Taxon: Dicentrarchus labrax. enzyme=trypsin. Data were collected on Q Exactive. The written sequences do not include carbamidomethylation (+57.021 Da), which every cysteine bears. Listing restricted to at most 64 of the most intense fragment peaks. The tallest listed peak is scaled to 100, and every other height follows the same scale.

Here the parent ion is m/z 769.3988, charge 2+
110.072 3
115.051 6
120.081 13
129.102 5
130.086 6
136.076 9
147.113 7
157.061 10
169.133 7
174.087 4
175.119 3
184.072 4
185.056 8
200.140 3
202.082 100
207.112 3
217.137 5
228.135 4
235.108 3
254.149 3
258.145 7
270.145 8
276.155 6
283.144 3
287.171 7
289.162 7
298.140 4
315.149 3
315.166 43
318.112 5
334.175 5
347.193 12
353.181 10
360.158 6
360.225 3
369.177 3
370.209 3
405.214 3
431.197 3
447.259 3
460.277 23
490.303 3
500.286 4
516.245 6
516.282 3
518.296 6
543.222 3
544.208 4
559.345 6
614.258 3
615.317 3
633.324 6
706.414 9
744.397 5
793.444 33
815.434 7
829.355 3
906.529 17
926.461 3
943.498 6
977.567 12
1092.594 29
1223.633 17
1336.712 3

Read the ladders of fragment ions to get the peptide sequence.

Precursor (2+) at m/z 769.3988: neutral mass 1536.783 Da.

y ladder, read from the C-terminal end, beginning with water plus a proton (19.018):
y1 147.113: +128.095 = K
y2 276.155: +129.042 = E
y3 347.193: +71.038 = A
y4 460.277: +113.084 = L/I
y5 559.345: +99.068 = V
y6 706.414: +147.069 = F
y7 793.444: +87.030 = S
y8 906.529: +113.085 = L/I
y9 977.567: +71.038 = A
y10 1092.594: +115.027 = D
y11 1223.633: +131.039 = M
y12 1336.712: +113.079 = L/I
End of the y ladder to MH+: 201.08 = a mass that would fit N + S

b ions, from the N-terminus, starting at a proton (1.007):
b2 202.082: +201.075 = a mass that would fit N + S
b3 315.166: +113.084 = L/I

These singly charged ions give only part of the sequence: {201.075}LMDALSFVLAEK. L = Leu or Ile.

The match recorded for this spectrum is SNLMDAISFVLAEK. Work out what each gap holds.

Gap 201.075 -> SN (201.075)
Its calculated mass is 1536.786 Da, and the precursor gives 1536.783.

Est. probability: 99%
Fragment ions:
147.113  y(1) +K
276.155  y(2) +E
347.193  y(3) +A
460.277  y(4) +L
559.345  y(5) +V
706.414  y(6) +F
793.444  y(7) +S
906.529  y(8) +I
977.567  y(9) +A
1092.594  y(10) +D
1223.633  y(11) +M
1336.712  y(12) +L
202.082  b(2) +SN
315.166  b(3) +L
129.102  y(1)-H2O
130.086  y(1)-NH3
258.145  y(2)-H2O
184.072  b(2)-H2O
185.056  b(2)-NH3
298.140  b(3)-NH3
543.222  b(5)-H2O
544.208  b(5)-NH3
614.258  b(6)-H2O
174.087  a(2)
287.171  a(3)
200.140  NL-CO internal
207.112  SF-CO internal
228.135  NL internal
235.108  SF internal
318.112  MDA internal
334.175  SFV internal
360.158  LMD internal
360.225  FVL internal
431.197  LMDA internal
447.259  ISFV internal
120.081  Imm-F